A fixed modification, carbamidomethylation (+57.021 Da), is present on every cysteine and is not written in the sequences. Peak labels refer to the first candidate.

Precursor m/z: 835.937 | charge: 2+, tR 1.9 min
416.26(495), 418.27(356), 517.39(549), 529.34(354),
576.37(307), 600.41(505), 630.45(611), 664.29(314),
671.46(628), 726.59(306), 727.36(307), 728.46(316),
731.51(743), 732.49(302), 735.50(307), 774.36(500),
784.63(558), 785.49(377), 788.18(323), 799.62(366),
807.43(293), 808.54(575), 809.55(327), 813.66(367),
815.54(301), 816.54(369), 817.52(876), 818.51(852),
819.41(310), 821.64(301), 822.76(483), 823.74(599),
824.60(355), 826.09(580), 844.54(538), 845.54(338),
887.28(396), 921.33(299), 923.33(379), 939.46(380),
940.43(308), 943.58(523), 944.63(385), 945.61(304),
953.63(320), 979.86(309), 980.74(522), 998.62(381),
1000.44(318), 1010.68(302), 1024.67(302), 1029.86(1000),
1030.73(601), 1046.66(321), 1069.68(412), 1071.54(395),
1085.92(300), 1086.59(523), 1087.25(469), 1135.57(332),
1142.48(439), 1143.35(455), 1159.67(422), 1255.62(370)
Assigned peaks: 416.26 is y4, 529.34 is y5 +I, 600.41 is y6 +A, 671.46 is y7 +A, 784.63 is y8 +I, 998.62 is y10 +DV, 1069.68 is y11 +A, 1000.44 is b9, 1071.54 is b10 +A, 1142.48 is b11 +A, 1255.62 is b12 +I
Interpretation: DEEVEADVIAAIALGR 90%
Modified residues: none
Chemical formula: C71H119N19O27
Calculated monoisotopic mass: 1669.8523 Da
Matched intensity: 18%
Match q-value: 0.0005
Observed mass: 1669.859 Da
Stretches of unproven order: D1-E5, D7-V8, A13-R16

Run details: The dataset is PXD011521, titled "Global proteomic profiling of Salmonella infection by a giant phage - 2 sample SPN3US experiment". The protein sample was treated with trypsin for digestion. Spectra were acquired on LTQ Orbitrap Velos. MS2 resolution: low (0.5 m/z tolerance).